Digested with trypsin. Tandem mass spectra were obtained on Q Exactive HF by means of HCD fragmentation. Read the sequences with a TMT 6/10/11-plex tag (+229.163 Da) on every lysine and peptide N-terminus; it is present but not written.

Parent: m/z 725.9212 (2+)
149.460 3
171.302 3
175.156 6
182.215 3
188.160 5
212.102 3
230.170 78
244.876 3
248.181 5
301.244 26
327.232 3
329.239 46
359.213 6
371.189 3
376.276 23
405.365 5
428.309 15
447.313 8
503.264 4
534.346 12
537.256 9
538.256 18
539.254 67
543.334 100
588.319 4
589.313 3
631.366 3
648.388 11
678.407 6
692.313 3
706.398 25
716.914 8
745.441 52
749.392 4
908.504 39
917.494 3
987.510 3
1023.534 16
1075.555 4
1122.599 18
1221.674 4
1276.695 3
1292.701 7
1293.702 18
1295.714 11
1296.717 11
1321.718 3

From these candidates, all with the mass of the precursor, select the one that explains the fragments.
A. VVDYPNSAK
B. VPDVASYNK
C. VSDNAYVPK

A

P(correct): 0.99
Assignments:
mz,ion
212.102,internal PN
230.170,cleaved tag
301.244,a1
329.239,b1
376.276,y1
428.309,b2
447.313,y2
503.264,y7-18^2+
534.346,y3
543.334,b3
631.366,y4-17
648.388,y4
678.407,a4
706.398,b4
716.914,prec-18^2+
745.441,y5
908.504,y6
917.494,b6
1023.534,y7
1075.555,b8
1122.599,y8